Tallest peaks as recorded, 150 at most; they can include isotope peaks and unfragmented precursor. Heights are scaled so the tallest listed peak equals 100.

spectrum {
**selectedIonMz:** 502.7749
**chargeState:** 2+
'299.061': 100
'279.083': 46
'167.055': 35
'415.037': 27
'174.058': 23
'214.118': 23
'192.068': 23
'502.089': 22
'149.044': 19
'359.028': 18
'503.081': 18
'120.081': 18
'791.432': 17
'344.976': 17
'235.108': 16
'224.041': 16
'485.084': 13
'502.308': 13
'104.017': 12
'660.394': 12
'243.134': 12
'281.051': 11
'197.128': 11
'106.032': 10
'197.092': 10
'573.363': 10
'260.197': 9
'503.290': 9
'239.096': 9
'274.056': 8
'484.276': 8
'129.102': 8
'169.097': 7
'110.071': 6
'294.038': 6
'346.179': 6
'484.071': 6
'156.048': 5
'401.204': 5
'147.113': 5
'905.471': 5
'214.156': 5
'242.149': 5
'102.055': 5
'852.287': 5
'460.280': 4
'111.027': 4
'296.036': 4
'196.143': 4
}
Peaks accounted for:
* 147.113 = y1 +K
* 260.197 = y2 +L
* 460.280 = y4 +AE
* 573.363 = y5 +I
* 660.394 = y6 +S
* 791.432 = y7 +M
* 905.471 = y8 +N
* 214.118 = b2 +VN
* 129.102 = y1-H2O
* 197.092 = b2-NH3
* 102.055 = Imm-E
Candidate: VNMSIAELK - firm
Mods: none
Monoisotopic mass: 1003.5372 Da
Explained intensity: 16%
Bonds covered: 7 of 8
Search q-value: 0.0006
Residues whose order the peaks leave open: A6-E7

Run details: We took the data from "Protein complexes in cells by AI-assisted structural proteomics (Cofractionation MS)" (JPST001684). organism=Bacillus subtilis subsp. subtilis str. 168. Conditions of this sample: strain: 168. Digested with trypsin. The measurements were made on Q Exactive.